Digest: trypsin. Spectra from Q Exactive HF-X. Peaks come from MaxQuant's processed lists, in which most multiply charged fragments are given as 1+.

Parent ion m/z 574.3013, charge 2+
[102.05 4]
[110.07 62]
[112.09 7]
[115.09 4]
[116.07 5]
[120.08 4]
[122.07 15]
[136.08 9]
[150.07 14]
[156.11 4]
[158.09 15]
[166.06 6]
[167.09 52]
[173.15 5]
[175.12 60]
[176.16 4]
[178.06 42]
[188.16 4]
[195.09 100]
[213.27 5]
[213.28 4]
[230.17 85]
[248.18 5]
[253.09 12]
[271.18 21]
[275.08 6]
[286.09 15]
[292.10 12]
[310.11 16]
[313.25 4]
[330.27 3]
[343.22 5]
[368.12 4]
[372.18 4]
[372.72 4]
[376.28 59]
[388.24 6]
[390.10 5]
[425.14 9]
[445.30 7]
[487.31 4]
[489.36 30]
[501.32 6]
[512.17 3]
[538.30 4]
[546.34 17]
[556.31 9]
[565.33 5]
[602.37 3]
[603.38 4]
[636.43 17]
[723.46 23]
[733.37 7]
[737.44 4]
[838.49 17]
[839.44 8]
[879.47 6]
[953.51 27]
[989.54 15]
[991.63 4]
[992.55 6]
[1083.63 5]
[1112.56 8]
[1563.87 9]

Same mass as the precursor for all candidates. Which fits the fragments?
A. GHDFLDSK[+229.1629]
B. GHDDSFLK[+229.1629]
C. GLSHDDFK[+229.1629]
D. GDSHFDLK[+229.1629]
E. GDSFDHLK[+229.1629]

Answer: B

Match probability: 99%
Annotated peaks:
| m/z | ion |
|---|---|
| 110.07 | H immonium |
| 120.08 | F immonium |
| 167.09 | a2 |
| 195.09 | b2 |
| 230.17 | intact tag |
| 253.09 | internal-HD |
| 292.10 | b3-H2O |
| 310.11 | b3 |
| 368.12 | internal-HDD |
| 376.28 | y1 |
| 425.14 | b4 |
| 489.36 | y2 |
| 512.17 | b5 |
| 636.43 | y3 |
| 723.46 | y4 |
| 838.49 | y5 |
| 953.51 | y6 |